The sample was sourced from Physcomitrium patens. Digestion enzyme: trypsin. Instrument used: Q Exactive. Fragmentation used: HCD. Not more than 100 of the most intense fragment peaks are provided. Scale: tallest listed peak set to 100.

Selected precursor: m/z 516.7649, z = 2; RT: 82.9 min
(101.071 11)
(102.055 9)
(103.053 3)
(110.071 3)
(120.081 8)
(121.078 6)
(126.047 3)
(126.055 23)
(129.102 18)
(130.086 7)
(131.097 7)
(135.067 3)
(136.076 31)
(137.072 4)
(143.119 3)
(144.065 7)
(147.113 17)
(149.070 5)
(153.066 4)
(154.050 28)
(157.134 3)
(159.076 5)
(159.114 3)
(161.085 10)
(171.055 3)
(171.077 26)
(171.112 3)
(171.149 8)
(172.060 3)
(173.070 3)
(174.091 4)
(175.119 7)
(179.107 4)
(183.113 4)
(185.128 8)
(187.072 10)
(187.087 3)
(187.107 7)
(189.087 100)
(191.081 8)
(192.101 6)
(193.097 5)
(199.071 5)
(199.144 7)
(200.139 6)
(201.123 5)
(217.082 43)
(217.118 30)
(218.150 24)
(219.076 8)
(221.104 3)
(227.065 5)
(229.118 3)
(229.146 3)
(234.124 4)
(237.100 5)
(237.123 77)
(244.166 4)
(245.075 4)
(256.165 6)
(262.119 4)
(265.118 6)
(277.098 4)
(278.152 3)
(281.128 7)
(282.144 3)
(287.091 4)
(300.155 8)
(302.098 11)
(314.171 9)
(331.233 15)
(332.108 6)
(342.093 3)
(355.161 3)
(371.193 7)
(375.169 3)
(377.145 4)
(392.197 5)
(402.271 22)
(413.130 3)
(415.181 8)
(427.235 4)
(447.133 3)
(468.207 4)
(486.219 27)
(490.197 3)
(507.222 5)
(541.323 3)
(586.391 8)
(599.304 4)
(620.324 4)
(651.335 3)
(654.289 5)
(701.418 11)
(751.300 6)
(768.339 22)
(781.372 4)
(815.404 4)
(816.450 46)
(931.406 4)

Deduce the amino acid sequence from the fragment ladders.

The precursor at m/z 516.7649 with charge 2+ has a neutral mass of 1031.515 Da.

Beginning at water plus a proton (19.018), read the y ions from the C-terminus:
y1 147.113: +128.095 = K
y2 218.150: +71.037 = A
y3 331.233: +113.083 = L/I
y4 402.271: +71.038 = A
y6 586.391: +184.120 = a gap that fits A + L/I (order open)
y7 701.418: +115.027 = D
y8 816.450: +115.032 = D
Last y ion to MH+: 216.07 = a gap that fits D + T, or E + S (order open)

From a start of one proton (1.007), the b ions read from the N-terminal end:
b2 217.082: +216.075 = a gap that fits D + T, or E + S (order open)
b3 332.108: +115.026 = D
b4 447.133: +115.025 = D

Result: <216.075>DD<184.120>ALAK, incomplete where a mass is shown. Leu and Ile weigh the same, so both are written L.

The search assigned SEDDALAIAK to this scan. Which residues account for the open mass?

Gap 216.075 -> SE (216.075)
Gap 184.120 -> AL (184.121)
The whole peptide comes to 1031.514 Da, against 1031.515 measured.

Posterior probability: 99%
Interpreted peaks:
y1+	147.113
y2+	218.150
y3+	331.233
y4+	402.271
y6+	586.391
y7+	701.418
y8+	816.450
b2+	217.082
b3+	332.108
b4+	447.133
y1-H2O+	129.102
y1-NH3+	130.086
y2-H2O+	200.139
y2-NH3+	201.123
b2-H2O+	199.071
a2+	189.087
internal ALA	256.165
internal DAL	300.155
internal DDA	302.098
internal DALA	371.193
internal DDAL	415.181
imm(E)	102.055